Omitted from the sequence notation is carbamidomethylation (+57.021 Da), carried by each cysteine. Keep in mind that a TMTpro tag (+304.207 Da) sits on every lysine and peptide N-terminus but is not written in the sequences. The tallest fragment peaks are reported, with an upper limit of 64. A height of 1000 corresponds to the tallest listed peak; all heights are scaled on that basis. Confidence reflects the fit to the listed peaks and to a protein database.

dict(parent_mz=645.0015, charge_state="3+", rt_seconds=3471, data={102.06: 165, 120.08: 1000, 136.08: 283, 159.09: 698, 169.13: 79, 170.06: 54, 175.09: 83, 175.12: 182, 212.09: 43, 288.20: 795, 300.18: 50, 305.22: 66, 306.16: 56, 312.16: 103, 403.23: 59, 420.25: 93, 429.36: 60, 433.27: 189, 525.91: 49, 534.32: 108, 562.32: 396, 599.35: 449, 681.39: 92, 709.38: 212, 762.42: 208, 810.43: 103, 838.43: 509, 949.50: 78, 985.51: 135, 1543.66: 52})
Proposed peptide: QEFEFWYPVDLR
Assignment confidence: firm, 99%
Elemental formula: C87[13C]7H130N18[15N]2O24 | Monoisotopic mass: 1931.9742 Da | Precursor error: +4.4 ppm | Cleavages seen: 9 of 11 | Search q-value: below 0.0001 | Taxon: Mus musculus | Neutral mass: 1931.983 Da | Order not shown by the fragments: F5-W6, P8-V9
Matched peaks:
m/z 175.12: y_1
m/z 288.20: y_2
m/z 403.23: y_3
m/z 599.35: y_5
m/z 300.18: y_5++
m/z 762.42: y_6
m/z 433.27: b_1
m/z 562.32: b_2
m/z 709.38: b_3
m/z 838.43: b_4
m/z 534.32: a_2
m/z 681.39: a_3
m/z 810.43: a_4
m/z 312.16: PVD internal
m/z 102.06: imm E
m/z 120.08: imm F
m/z 136.08: imm Y
m/z 159.09: imm W
m/z 305.22: tag ion

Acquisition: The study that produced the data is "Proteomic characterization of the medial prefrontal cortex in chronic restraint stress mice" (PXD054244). The sample material stems from Mus musculus. Recorded for this sample: material: medial prefrontal cortex. Digestion: trypsin. Analysis was carried out on Orbitrap Fusion Lumos.